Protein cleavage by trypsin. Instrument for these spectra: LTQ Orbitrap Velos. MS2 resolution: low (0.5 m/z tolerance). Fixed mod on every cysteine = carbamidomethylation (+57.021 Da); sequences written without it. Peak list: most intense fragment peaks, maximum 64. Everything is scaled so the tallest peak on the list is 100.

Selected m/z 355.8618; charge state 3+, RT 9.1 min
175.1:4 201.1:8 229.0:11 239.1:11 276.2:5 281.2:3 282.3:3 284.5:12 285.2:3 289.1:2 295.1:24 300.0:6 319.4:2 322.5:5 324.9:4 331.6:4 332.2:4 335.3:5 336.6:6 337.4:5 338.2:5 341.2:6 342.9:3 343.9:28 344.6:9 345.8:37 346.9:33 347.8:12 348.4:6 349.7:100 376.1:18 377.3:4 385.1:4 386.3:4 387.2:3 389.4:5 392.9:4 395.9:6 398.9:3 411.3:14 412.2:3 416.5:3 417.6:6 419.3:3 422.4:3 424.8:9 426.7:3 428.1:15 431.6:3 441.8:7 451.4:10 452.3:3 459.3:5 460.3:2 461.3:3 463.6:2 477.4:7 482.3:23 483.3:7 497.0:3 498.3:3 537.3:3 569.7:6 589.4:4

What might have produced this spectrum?
FKAELTNSR, probability 99%

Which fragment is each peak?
[(175.1, "y1"), (376.1, "y3"), (276.2, "b2"), (295.1, "b5 2+"), (345.8, "b6 2+"), (239.1, "y4 2+ or b4 2+"), (349.7, "parent-H2O 3+"), (377.3, "y3 isotope")]

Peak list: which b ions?
b2, b5 and b6.

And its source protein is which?
Interphotoreceptor matrix proteoglycan 1 (Impg1, Q9ET62), residues 253 to 261.

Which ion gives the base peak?
The ion observed at m/z 349.7 is parent-H2O 3+. It represents the whole peptide after loss of water.

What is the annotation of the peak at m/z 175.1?
m/z 175.1 = y1; the last residue (R), charge 1+.